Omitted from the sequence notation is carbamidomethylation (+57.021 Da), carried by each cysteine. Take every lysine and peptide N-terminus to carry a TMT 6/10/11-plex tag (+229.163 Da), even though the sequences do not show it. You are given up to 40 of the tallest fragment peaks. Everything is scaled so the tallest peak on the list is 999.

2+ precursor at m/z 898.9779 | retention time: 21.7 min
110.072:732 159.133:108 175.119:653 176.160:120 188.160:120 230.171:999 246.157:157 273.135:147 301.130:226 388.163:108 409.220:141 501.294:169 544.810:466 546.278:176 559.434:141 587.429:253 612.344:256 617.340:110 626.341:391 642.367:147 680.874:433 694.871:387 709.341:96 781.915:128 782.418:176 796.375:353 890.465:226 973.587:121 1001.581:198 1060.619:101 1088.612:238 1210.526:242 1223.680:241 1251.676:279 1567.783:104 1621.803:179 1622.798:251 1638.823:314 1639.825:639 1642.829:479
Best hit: KGNNESYHYAR, probability 99%
Chemical formula: C73[13C]8H123N21[15N]2O23 | Mass error: +2.3 ppm | Matched intensity: 68% | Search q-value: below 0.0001 | Measured neutral mass: 1795.941 Da | Residues the ladder does not order: G2-E5
Fragment annotation: 110.07 (H immonium); 175.12 (y1); 230.17 (tag ion); 246.16 (y2); 273.14 (YH-CO internal); 301.13 (YH internal); 388.16 (SYH internal); 409.22 (y3); 501.29 (b5 2+); 544.81 (b6 2+); 546.28 (y4); 559.43 (a1); 587.43 (b1); 617.34 (b7-H2O 2+); 626.34 (b7 2+); 694.87 (b8 2+); 709.34 (y5); 796.38 (y6); 890.47 (precursor-NH3 2+); 973.59 (a5); 1001.58 (b5); 1060.62 (a6); 1088.61 (b6); 1210.53 (y10); 1223.68 (a7); 1251.68 (b7)

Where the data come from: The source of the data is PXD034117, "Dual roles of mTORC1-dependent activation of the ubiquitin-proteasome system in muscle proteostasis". The biological source of the sample is Mus musculus. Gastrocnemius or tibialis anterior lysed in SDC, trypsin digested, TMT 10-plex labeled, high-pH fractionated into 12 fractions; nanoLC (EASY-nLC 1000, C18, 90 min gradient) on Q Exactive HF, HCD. Sample conditions: material: skeletal muscle. The protease used was trypsin. Which instrument? Q Exactive HF.